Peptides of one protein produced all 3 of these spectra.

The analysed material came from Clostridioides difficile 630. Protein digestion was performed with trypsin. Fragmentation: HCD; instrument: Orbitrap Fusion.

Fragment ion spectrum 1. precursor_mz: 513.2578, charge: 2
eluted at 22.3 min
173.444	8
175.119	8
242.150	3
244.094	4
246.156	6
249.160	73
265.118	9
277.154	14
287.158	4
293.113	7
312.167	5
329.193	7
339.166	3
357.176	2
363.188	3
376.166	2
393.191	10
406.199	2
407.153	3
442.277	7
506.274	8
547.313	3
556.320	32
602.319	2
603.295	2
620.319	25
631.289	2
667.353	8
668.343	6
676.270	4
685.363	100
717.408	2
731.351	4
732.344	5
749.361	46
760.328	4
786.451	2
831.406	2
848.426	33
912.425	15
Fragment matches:
| m/z | ion |
|---|---|
| 685.363 | y6-CH4SO |
| 249.160 | a2 |
| 749.361 | y6 |
| 848.426 | y7-CH4SO |
| 556.320 | y5-CH4SO |
| 620.319 | y5 |
| 912.425 | y7 |
| 277.154 | b2 |
| 393.191 | y3 |
| 265.118 | int(YE-CO) |
| 175.119 | y1 |
| 506.274 | y4 |
| 329.193 | y3-CH4SO |
| 442.277 | y4-CH4SO |
| 293.113 | int(YE) |
| 246.156 | y2 |
| 731.351 | y6-H2O |
| 244.094 | int(EN) |
| 339.166 | int(ENI-H2O) |
| 376.166 | y3-NH3 |
| 357.176 | int(ENI) |
| 406.199 | b3 |
| 603.295 | y5-NH3 |
Proposed sequence: LYENIM(ox)AR [firm, 99%]

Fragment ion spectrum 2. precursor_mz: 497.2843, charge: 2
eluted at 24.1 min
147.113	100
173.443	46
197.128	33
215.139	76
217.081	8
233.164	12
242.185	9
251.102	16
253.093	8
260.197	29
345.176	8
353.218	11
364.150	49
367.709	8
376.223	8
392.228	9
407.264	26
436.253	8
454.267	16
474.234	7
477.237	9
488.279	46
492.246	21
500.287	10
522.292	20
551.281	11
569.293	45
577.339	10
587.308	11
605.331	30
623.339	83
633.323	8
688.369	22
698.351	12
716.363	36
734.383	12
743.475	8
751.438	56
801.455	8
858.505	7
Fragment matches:
| m/z | ion |
|---|---|
| 147.113 | y1 |
| 623.339 | y5 |
| 215.139 | a2 |
| 751.438 | y6 |
| 364.150 | int(TDF) |
| 488.279 | precursor-H2O++ |
| 569.293 | b5-H2O |
| 716.363 | b6-H2O |
| 605.331 | y5-H2O |
| 260.197 | y2 |
| 407.264 | y3 |
| 492.246 | int(KTDF) |
| 522.292 | y4 |
| 454.267 | b4-H2O |
| 734.383 | b6 |
| 587.308 | b5 |
| 353.218 | b3-H2O |
| 477.237 | int(TDFI) |
| 242.185 | y2-H2O |
| 367.709 | y6-NH3++ |
| 376.223 | y6++ |
| 345.176 | int(KTD) |
| 217.081 | int(TD) |
Proposed sequence: ELKTDFIK [firm, 99%]

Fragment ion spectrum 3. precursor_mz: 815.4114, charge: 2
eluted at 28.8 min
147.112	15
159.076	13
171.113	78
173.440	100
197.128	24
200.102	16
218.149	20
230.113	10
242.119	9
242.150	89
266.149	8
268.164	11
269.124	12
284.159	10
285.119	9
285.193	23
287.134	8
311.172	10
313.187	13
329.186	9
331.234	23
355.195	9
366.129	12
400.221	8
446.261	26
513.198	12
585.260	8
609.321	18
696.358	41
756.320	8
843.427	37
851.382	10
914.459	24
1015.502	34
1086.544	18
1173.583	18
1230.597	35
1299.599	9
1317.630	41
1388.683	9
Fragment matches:
| m/z | ion |
|---|---|
| 242.150 | b3 |
| 171.113 | b2 |
| 1317.630 | y13 |
| 696.358 | y6 |
| 843.427 | y7 |
| 1230.597 | y12 |
| 1015.502 | y9 |
| 446.261 | y4 |
| 914.459 | y8 |
| 285.193 | a4 |
| 331.234 | y3 |
| 218.149 | y2 |
| 1086.544 | y10 |
| 609.321 | y5 |
| 1173.583 | y11 |
| 200.102 | int(GAA) |
| 147.112 | y1 |
| 159.076 | int(AS) |
| 313.187 | b4 |
| 513.198 | int(FSYD) |
| 366.129 | int(SYD) |
| 230.113 | int(AAS) |
| 1388.683 | y14 |
| 1299.599 | b14 |
| 287.134 | int(GAAS) |
| 400.221 | b5 |
Proposed sequence: LGAASGSATAFSYDLAK [firm, 99%]

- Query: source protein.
  Tagatose-6-phosphate kinase (fruK, Q185E1).

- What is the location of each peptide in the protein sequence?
  ELKTDFIK (75-82), LYENIMAR (144-151), LGAASGSATAFSYDLAK (273-289).

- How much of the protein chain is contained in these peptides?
  33 of its 305 residues (11%).